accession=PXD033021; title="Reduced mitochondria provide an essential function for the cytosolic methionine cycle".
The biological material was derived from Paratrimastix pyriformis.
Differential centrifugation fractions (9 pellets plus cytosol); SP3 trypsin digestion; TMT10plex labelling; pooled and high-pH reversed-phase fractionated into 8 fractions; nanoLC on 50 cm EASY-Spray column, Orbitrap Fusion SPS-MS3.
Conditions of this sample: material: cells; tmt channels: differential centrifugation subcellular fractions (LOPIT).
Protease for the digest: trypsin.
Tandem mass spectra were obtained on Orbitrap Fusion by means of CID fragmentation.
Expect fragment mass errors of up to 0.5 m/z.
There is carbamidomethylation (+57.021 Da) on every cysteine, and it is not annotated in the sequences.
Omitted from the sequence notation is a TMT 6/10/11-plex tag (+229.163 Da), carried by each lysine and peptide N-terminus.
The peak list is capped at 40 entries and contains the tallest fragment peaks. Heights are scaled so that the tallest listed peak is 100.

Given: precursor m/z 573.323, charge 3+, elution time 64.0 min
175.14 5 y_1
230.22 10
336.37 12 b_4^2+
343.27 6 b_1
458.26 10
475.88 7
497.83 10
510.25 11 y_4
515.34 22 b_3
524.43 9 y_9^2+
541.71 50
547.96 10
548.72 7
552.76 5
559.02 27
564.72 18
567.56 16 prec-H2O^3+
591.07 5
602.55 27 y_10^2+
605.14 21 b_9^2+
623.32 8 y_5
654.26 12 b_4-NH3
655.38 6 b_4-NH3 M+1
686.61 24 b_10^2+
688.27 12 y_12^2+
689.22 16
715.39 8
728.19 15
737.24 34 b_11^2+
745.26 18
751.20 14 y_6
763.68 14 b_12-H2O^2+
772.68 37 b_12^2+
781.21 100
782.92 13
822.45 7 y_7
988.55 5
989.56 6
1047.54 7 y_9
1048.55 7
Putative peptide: LGDRPQAQIYTAR - 99%
Mods: only the fixed ones
Calculated mass: 1716.9474 Da
Share of listed intensity explained: 47%
Bond coverage: 10 of 12
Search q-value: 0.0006
From protein: Mannosyl-oligosaccharide glucosidase (PAPYR_18, A0ABQ8UWK2)
Location: 629-641
Taxon: Paratrimastix pyriformis
Measured neutral mass: 1716.947 Da
Residues the ladder does not order: G2-D3, P5-Q6